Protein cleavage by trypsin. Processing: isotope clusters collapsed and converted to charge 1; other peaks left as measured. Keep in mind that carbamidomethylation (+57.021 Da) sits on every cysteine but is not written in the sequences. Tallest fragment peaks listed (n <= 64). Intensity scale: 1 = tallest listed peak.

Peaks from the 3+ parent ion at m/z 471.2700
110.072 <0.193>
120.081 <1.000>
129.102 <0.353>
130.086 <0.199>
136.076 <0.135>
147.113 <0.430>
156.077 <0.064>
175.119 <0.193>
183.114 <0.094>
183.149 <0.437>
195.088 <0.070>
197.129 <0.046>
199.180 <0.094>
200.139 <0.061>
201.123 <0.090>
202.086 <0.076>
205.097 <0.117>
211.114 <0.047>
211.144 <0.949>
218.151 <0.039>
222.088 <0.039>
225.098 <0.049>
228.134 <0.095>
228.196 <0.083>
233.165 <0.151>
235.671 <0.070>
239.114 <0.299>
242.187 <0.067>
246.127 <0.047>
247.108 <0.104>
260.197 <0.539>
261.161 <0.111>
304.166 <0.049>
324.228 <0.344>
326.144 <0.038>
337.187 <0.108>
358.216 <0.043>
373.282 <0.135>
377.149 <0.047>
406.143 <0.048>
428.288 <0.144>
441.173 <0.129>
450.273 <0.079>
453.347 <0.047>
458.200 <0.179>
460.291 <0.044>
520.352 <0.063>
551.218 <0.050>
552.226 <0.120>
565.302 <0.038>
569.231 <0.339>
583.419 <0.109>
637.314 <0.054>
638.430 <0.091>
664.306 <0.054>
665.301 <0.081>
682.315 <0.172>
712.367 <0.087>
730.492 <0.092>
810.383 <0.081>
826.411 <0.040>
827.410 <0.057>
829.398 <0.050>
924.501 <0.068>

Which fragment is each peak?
[(147.113, "y1 +K"), (260.197, "y2 +I"), (373.282, "y3 +L"), (235.671, "y4(2+) +P"), (583.419, "y5 +I"), (730.492, "y6 +F"), (239.114, "b2 +TH"), (326.144, "b3 +S"), (441.173, "b4 +D"), (569.231, "b5 +Q"), (682.315, "b6 +L"), (129.102, "y1-H2O"), (130.086, "y1-NH3"), (242.187, "y2-H2O"), (551.218, "b5-H2O"), (664.306, "b6-H2O"), (183.149, "int(IP-CO)"), (211.144, "int(IP)"), (225.098, "int(HS)"), (233.165, "int(LF-CO)"), (261.161, "int(LF)"), (324.228, "int(IPL)"), (358.216, "int(FIP)"), (110.072, "Imm-H"), (120.081, "Imm-F")]

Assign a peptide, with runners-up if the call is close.
THSDQLFIPLIK (confidence 99%)

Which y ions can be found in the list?
y1, y2, y3, y4, y5 and y6.

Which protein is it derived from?
THO complex subunit 2 (LOC118263305, A0A9R0CW04, Spodoptera frugiperda), residues 225 to 236; number of other genes with the same peptide: 1.